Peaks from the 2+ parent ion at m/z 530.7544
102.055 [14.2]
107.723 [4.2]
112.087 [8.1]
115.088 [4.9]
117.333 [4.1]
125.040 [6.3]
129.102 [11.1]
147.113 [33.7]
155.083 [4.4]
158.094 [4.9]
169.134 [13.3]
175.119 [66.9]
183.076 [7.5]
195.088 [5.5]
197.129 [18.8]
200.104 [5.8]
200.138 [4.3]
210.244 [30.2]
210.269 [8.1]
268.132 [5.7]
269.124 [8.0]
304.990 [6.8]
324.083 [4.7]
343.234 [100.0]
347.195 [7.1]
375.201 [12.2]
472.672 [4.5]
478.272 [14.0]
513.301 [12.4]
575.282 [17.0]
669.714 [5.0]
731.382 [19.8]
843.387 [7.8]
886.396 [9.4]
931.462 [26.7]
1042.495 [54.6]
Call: EAERAEAER (confident)
PTMs: none
Elemental formula: C41H69N15O18
Theoretical neutral mass: 1059.4945 Da
Precursor mass error: -0.2 ppm
Explained intensity: 33%
Cleavages seen: 5 of 8
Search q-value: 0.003
Species: Bacillus subtilis
Order taken from the database: A2-E3, A5-E6, A7-E8
Peaks accounted for: y1 175.119, y8 931.462, y6 731.382, y5 575.282, a1 102.055, y3 375.201, b8 886.396, R-NH3 immonium 112.087, b2-H2O 183.076, y1-NH3 158.094

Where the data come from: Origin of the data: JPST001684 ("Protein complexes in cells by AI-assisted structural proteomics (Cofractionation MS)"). Taxonomy: Bacillus subtilis subsp. subtilis str. 168. Experimental condition: strain: 168. Cleaved with trypsin. MS instrument: Q Exactive.